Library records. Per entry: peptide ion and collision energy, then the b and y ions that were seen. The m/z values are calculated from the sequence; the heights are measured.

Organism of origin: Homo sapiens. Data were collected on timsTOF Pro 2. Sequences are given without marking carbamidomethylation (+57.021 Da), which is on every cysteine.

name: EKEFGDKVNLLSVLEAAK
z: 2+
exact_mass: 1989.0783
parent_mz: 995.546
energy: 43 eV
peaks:
418.230,96.1 <y4+>
531.314,44.2 <y5+>
534.256,98.1 <b4+>
706.304,42.3 <b6+>
717.414,94.2 <y7+>
933.468,40.4 <b8+>
943.582,100.0 <y9+>
1057.625,19.2 <y10+>
1156.694,51.9 <y11+>
1160.595,19.2 <b10+>
1273.679,48.1 <b11+>
1284.789,50.0 <y12+>
1456.837,19.2 <y14+>
1603.905,63.5 <y15+>
END

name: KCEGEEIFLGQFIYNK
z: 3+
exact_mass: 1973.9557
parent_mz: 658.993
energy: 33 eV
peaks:
269.155,85.5 <y4++>
406.719,100.0 <y6++>
537.303,94.2 <y4+>
812.430,37.7 <y6+>
869.452,20.3 <y7+>
982.536,30.4 <y8+>
1242.688,15.9 <y10+>
END

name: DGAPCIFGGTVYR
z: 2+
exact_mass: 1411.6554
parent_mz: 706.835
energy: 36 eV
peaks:
244.093,10.3 <b3+>
338.182,17.0 <y2+>
341.146,11.9 <b4+>
437.251,12.7 <y3+>
501.176,15.4 <b5+>
538.298,5.9 <y4+>
595.320,10.0 <y5+>
614.260,8.9 <b6+>
652.341,100.0 <y6+>
799.410,56.2 <y7+>
912.494,43.5 <y8+>
1072.524,9.5 <y9+>
1169.577,27.3 <y10+>
1238.551,6.5 <b12+>
END

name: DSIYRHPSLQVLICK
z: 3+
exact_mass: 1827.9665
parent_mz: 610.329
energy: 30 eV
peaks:
307.143,100.0 <y2+>
386.690,50.0 <b6++>
420.228,41.3 <y3+>
437.265,53.3 <y7++>
478.733,22.8 <b8++>
479.214,82.6 <b4+>
529.307,26.1 <y9++>
533.312,12.0 <y4+>
599.304,30.4 <b10++>
632.380,23.9 <y5+>
635.315,45.7 <b5+>
648.838,48.9 <b11++>
705.380,53.3 <b12++>
757.419,59.8 <y12++>
772.374,13.0 <b6+>
960.555,22.8 <y8+>
1069.542,22.8 <b9+>
END